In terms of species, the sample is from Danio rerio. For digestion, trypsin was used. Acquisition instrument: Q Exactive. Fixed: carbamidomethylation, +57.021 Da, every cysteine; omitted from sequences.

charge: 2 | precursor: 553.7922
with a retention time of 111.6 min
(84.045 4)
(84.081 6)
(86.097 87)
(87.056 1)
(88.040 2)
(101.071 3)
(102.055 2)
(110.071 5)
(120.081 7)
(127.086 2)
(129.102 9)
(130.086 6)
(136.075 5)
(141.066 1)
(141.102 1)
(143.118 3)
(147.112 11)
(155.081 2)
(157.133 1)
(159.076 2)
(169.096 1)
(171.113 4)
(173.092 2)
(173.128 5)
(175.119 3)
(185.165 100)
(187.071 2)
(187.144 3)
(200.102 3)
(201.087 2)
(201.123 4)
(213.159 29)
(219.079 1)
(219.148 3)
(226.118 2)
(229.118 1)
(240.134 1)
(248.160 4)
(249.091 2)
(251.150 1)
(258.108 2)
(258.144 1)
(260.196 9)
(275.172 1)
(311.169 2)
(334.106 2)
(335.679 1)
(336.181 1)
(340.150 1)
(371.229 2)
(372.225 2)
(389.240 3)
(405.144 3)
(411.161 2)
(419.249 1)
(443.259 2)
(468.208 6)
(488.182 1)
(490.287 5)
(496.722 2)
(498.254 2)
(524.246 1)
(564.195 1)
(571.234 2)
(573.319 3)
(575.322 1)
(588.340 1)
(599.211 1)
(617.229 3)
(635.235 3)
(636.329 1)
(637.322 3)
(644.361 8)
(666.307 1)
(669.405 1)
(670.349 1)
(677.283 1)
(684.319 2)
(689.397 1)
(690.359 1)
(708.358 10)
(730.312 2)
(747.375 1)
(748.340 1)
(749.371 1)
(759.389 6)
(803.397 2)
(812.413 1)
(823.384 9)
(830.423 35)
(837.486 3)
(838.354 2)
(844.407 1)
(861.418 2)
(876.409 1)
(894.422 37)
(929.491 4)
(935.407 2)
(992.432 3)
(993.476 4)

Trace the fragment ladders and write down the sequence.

Neutral precursor mass: 1105.570 Da, from m/z 553.7922 at charge 2+.

The y series goes from the C-terminus, and its starting value is water plus a proton (19.018):
y1 147.112: +128.094 = K
y2 260.196: +113.084 = L/I
y3 389.240: +129.044 = E
y4 490.287: +101.047 = T
y5 637.322: +147.035 = M(+15.99)
y6 708.358: +71.036 = A
y7 823.384: +115.026 = D
y8 894.422: +71.038 = A
Last y -> MH+ (whole peptide): 212.16 = possibly L/I + V

These steps get as far as [212.16]ADAM[Oxidation]TELK, leaving the gaps open. L = Leu or Ile.

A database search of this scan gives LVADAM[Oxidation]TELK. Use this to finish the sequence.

The gap of 212.16 is LV, calculated 212.152.
Peptide mass: 1105.569 Da (calculated).

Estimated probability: 99%
Fragment matches: y1 (147.112); y2 (260.196); y3 (389.240); y4 (490.287); y5 (637.322); y6 (708.358); y7 (823.384); y8 (894.422); b2 (213.159); y1-H2O (129.102); y1-NH3 (130.086); y3-H2O (371.229); y5-CH4SO (573.319); y6-CH4SO (644.361); y7-CH4SO (759.389); y8-CH4SO (830.423); y8-H2O (876.409); y9-CH4SO (929.491); a2 (185.165); internal VA-CO (143.118); internal AD-CO (159.076); internal VA (171.113); internal AD (187.071); internal AM[Oxidation] (219.079); internal M[Oxidation]T (249.091); internal ADA (258.108); internal DAM[Oxidation] (334.106); internal ADAM[Oxidation] (405.144); imm E-H2O (84.045); imm K-NH3 (84.081); imm L/I (86.097); imm D (88.040); imm E (102.055)